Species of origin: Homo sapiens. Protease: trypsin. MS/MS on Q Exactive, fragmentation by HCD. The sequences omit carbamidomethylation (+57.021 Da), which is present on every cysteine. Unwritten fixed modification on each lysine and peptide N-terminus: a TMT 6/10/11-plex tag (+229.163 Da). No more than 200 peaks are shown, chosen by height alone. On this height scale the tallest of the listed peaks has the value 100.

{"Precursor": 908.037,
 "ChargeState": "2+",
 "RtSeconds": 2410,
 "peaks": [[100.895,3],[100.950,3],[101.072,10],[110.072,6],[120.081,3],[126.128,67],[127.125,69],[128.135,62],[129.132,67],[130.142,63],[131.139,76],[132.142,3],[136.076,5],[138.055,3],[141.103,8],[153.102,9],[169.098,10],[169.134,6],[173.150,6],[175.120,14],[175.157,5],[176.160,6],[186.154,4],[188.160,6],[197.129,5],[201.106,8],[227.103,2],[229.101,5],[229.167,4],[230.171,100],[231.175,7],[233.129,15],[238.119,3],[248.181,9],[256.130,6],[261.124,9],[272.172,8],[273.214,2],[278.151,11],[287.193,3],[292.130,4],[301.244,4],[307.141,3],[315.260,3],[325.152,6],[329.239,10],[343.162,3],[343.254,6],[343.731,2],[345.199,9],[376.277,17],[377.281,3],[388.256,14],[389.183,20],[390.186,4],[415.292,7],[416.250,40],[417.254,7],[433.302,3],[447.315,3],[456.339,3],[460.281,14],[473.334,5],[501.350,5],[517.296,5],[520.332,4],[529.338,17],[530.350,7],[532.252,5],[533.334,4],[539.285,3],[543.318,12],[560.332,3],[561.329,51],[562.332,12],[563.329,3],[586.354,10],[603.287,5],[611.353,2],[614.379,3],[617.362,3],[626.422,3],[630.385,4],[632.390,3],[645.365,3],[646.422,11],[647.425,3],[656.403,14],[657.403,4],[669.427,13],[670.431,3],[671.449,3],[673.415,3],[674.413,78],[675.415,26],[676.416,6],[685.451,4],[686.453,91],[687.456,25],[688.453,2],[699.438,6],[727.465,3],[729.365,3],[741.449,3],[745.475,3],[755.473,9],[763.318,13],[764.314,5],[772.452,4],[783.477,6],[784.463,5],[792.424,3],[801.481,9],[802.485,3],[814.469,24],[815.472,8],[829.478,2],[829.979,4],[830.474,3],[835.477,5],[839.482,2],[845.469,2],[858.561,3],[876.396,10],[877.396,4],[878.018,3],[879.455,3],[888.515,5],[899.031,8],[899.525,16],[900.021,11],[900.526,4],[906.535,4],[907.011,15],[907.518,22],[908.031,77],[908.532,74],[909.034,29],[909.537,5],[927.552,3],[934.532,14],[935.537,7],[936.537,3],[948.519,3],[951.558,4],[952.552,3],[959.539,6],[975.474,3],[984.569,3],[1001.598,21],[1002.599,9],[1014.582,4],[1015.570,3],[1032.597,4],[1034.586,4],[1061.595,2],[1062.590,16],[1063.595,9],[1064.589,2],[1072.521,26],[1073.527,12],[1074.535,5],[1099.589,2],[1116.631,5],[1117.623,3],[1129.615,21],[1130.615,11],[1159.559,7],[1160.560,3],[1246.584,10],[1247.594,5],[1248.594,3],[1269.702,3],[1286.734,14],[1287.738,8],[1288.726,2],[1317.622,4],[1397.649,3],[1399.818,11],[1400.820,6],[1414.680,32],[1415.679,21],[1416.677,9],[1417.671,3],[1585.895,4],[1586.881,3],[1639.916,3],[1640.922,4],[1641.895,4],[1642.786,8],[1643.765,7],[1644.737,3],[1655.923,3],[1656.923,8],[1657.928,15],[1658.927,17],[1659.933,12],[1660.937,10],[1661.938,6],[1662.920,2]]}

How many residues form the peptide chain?
It contains 12 residues.

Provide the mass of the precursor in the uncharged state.
The m/z less the proton mass (1.00728), all multiplied by 2, is 1814.059 Da.

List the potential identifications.
1) WIGLDLSN(+0.98)GKPR, confident, 99%

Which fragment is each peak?
126.128 reporter ion; 127.125 reporter ion; 128.135 reporter ion; 129.132 reporter ion; 130.142 reporter ion; 131.139 reporter ion; 132.142 reporter ion+i; 175.120 y1; 230.171 cleaved tag; 231.175 cleaved tag+i; 272.172 y2; 388.256 a1; 416.250 b1; 417.254 b1+i; 529.338 b2; 586.354 b3; 669.427 y4-NH3; 670.431 y4-NH3+i; 671.449 a4; 686.453 y4; 687.456 y4+i; 688.453 y4+2i; 699.438 b4; 772.452 b10²⁺; 784.463 y5-NH3; 801.481 y5; 802.485 y5+i; 814.469 b5; 815.472 b5+i; 888.515 y6; 899.031 precursor-H2O²⁺; 899.525 precursor-NH3²⁺; 900.021 precursor-NH3²⁺+i; 900.526 precursor-NH3²⁺+2i; 908.031 precursor²⁺; 908.532 precursor²⁺+i; 909.034 precursor²⁺+2i; 909.537 precursor²⁺+3i; 927.552 b6; 984.569 y7-NH3; 1001.598 y7; 1002.599 y7+i; 1014.582 b7; 1099.589 y8-NH3; 1116.631 y8; 1129.615 b8; 1130.615 b8+i; 1269.702 y10-NH3; 1286.734 y10; 1287.738 y10+i; 1399.818 y11; 1400.820 y11+i

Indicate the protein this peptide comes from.
T-complex protein 1 subunit alpha (TCP1, P17987), residues 485 to 496.

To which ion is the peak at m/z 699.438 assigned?
The signal at m/z 699.438 corresponds to b4, namely the first 4 residues (WIGL), charge 1+.

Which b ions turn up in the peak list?
b1, b2, b3, b4, b5, b6, b7, b8 and b10.